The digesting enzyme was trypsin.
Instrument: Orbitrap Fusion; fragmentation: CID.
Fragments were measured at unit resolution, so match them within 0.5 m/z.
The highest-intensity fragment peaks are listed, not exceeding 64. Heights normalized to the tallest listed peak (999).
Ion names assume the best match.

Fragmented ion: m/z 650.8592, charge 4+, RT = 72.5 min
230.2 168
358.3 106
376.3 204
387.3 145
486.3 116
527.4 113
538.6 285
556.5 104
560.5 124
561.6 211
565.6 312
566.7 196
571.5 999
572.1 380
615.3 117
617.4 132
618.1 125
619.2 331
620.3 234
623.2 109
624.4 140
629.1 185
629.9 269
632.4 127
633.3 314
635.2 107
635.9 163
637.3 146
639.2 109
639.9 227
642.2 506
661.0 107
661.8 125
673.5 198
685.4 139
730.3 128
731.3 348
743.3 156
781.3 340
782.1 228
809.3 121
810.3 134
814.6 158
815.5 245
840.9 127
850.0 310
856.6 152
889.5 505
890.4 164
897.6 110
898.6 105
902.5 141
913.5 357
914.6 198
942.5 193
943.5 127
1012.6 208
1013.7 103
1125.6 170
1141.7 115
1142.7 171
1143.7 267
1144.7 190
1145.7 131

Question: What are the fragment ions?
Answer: 358.3 is b(1) or y(1)-18, 376.3 is y(1), 572.1 is b(3), 619.2 is b(9)-18(2+), 673.5 is y(8)(2+), 731.3 is y(9)(2+), 781.3 is y(10)(2+), 850.0 is y(11)(2+), 856.6 is b(11)(2+), 889.5 is y(6), 890.4 is y(6) M+1, 902.5 is b(6)

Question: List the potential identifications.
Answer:
- (tmt)-QLTQTTHTDK(tmt)VPGDEDK(tmt) | 99%

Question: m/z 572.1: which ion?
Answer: mz=572.1; ion=b(3); description=the first 3 residues (QLT), charge 1+

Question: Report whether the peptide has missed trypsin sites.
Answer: The missed-cleavage count is 1, with no cut after K10.